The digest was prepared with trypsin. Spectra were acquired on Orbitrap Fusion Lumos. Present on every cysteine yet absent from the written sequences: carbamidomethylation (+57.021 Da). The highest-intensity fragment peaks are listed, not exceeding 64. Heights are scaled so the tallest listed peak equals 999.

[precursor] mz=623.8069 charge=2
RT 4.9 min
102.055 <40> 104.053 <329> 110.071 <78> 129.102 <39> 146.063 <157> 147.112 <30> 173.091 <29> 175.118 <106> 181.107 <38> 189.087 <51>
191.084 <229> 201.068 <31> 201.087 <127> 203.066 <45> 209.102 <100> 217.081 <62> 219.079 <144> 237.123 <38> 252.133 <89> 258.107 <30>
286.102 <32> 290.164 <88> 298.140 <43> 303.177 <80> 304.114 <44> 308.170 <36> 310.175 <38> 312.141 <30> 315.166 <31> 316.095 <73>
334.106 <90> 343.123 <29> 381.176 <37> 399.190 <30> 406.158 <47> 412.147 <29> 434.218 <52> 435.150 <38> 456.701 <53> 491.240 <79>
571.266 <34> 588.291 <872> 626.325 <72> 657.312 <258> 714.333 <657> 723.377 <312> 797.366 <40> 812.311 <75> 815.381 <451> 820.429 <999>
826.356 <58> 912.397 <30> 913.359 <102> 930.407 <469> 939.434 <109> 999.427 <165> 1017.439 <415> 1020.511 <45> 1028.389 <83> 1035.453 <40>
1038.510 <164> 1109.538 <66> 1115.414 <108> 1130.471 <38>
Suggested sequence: EPAEPPPEAGPR - 99%
PTMs: none; Chemical formula: C54H83N15O19; Calculated monoisotopic mass: 1245.5990 Da; Bonds covered: 6 of 11; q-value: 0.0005; Observed mass: 1245.599 Da
Ions assigned:
175.118  y1
626.325  y6
723.377  y7
820.429  y8
1020.511  y10
298.140  b3
102.055  a1